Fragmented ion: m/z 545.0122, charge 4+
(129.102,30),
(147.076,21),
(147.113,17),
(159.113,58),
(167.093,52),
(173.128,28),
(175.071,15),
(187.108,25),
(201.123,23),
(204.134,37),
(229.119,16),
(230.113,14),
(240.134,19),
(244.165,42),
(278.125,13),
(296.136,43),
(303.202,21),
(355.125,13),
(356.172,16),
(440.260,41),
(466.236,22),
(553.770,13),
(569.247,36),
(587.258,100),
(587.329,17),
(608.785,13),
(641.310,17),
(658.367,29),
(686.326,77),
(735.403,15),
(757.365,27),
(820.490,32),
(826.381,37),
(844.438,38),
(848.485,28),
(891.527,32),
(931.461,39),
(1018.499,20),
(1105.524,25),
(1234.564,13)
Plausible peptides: {"(+57.02)-HTFSGVASVESSSGEAFHVGK": "weak, 50%", "H(+57.02)TFSGVASVESSSGEAFHVGK": "very weak, 20%"}
The fragments leave the site open.
Precursor neutral mass: 2176.020 Da
Interpreted peaks under the best match: y1-H2O (129.102), SS-CO internal (147.076), y1 (147.113), a1 (167.093), SS internal (175.071), y2-NH3 (187.108), VE-CO internal (201.123), y2 (204.134), VE internal (229.119), b2-H2O (278.125), b2 (296.136), y3 (303.202), AFH internal (356.172), y4 (440.260), y9^2+ (466.236), b5-H2O (569.247), b5 (587.258), y5 (587.329), y12-H2O^2+ (608.785), y6 (658.367), b6 (686.326), b7 (757.365), b8-H2O (826.381), y8 (844.438), y9 (931.461), y10 (1018.499), y11 (1105.524), y12 (1234.564)

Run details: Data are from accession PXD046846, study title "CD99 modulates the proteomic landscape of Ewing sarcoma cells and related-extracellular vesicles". The sample originates from Homo sapiens. Conditions of this sample: strain: TC-71; material: extracellular vesicles from cell culture medium; health: Ewing sarcoma; medium: IMDM with 10% vesicle-depleted fetal bovine serum; time: 24 h conditioning; extract: RIPA lysate, tryptic digest. Proteins were digested with trypsin. The mass spectrometer was Q Exactive.